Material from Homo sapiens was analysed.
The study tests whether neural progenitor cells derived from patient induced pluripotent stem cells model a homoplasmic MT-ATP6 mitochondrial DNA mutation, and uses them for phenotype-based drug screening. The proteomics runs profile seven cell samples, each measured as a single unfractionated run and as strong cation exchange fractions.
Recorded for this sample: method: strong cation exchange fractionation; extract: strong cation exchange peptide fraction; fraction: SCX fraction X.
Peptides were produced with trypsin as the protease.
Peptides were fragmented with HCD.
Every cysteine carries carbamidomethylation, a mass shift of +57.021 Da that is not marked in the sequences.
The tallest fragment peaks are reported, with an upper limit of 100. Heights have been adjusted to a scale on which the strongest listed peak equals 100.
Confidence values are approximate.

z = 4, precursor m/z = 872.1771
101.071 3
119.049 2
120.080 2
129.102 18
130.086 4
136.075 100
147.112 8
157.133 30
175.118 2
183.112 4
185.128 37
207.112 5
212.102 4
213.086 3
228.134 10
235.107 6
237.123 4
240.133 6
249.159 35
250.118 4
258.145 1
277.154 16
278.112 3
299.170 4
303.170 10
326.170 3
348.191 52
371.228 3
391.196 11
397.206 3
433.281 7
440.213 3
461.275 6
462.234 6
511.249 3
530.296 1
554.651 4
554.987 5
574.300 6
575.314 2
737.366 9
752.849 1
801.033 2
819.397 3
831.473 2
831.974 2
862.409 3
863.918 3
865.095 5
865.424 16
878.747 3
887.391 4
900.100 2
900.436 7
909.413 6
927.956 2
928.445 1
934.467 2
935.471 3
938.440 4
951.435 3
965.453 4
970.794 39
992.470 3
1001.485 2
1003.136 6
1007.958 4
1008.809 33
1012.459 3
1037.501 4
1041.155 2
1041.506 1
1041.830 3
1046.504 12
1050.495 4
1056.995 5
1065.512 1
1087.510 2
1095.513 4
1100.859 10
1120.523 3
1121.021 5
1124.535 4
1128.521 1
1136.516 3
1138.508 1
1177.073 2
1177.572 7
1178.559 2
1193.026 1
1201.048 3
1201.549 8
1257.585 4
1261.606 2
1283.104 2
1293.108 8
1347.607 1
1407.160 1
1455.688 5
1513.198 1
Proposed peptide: LAYINPDLALEEKNKGNECFQKGDYPQAMK selected as M+1 (0.90)
Theoretical neutral mass: 3483.6803 Da | Cleavages seen: 17 of 29 | Protein: Stress-induced-phosphoprotein 1 (STIP1, P31948) | Location: 352-381 | Species: Homo sapiens | Stretches of unproven order: E12-K13, N14-Q21, G23-D24, P26-M29
Peak assignments: 101.071 immonium Q; 120.080 immonium F; 129.102 y1-H2O; 130.086 y1-NH3; 136.075 immonium Y; 147.112 y1; 157.133 a2; 185.128 b2; 207.112 int AY-CO; 212.102 int NP; 213.086 int PD; 228.134 int IN; 235.107 int AY; 240.133 int EK-H2O; 249.159 int YI-CO; 258.145 int EK; 277.154 int YI; 326.170 int PDL; 348.191 b3; 391.196 int YIN; 397.206 int PDLA; 433.281 a4; 440.213 int INPD; 461.275 b4; 462.234 int AYIN; 574.300 y5; 575.314 b5; 737.366 y6; 801.033 y20 3+; 862.409 y22 3+; 900.100 y23 3+; 900.436 y23 3+ 13C; 909.413 y8; 938.440 y24 3+; 970.794 y25 3+; 1007.958 y17 2+; 1008.809 y26 3+; 1037.501 y9; 1046.504 y27 3+; 1100.859 y28 3+; 1124.535 y29 3+; 1136.516 y19 2+; 1201.048 y20 2+; 1201.549 y20 2+ 13C; 1257.585 y21 2+; 1293.108 y22 2+; 1407.160 y24 2+; 1455.688 y25 2+